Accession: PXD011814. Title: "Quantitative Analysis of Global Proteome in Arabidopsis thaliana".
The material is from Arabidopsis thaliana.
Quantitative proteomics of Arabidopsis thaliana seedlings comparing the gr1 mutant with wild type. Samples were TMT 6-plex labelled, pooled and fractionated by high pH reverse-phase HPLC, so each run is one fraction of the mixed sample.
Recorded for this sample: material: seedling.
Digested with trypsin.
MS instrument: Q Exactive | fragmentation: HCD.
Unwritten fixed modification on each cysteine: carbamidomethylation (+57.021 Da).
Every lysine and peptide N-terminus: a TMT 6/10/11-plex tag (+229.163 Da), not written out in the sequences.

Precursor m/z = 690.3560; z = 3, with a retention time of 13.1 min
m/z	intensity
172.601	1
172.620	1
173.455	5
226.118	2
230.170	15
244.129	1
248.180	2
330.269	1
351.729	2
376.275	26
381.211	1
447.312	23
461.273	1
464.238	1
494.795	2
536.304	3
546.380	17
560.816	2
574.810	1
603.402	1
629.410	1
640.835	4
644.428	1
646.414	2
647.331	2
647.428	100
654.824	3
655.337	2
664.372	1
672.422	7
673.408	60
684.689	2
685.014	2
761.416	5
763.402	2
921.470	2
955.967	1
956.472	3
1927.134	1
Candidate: KDGTQCCPQCK [99%]
Modifications: only the fixed ones | Precursor error: -0.5 ppm | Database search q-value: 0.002 | Precursor neutral mass: 2068.046 Da
Annotation: {"376.28": "y1", "536.30": "y2", "664.37": "y3", "761.42": "y4", "381.21": "y4^2", "351.73": "b2^2", "494.80": "b5^2", "574.81": "b6^2", "654.82": "b7^2", "647.33": "y3-NH3", "684.69": "parent-NH3^3", "230.17": "intact tag"}